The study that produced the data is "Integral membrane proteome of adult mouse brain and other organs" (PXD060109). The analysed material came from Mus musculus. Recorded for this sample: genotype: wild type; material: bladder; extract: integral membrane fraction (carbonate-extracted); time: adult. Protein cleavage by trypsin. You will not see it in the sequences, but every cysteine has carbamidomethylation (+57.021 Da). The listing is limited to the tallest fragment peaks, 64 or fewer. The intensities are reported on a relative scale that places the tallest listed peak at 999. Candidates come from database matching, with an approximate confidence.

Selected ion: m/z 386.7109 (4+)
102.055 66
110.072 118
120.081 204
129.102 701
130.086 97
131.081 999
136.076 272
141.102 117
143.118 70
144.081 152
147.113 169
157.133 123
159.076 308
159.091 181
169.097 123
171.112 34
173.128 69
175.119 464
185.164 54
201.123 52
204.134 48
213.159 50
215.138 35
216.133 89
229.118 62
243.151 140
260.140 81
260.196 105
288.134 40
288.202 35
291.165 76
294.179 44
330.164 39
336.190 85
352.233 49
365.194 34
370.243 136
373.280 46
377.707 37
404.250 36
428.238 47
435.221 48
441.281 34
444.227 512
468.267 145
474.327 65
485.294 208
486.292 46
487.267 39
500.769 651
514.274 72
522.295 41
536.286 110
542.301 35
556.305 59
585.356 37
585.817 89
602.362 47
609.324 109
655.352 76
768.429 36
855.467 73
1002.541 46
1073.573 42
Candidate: SASKPAFSINHLSGK [high]
Elemental formula: C68H110N20O21
Calculated monoisotopic mass: 1542.8154 Da
Explained intensity: 39%
Cleavages seen: 11 of 14
Protein match: SUN domain-containing protein 1 (Sun1, Q9D666)
Organism: Mus musculus
Measured neutral mass: 1542.814 Da
Annotated peaks:
y1 147.113
y2 204.134
y3 291.165
y4 404.250
y6 655.352
y7 768.429
y8 855.467
y8^2+ 428.238
y9 1002.541
y10 1073.573
y11^2+ 585.817
b2 159.076
y1-H2O 129.102
y1-NH3 130.086
a2 131.081
int(INH) 365.194
immonium H 110.072
immonium F 120.081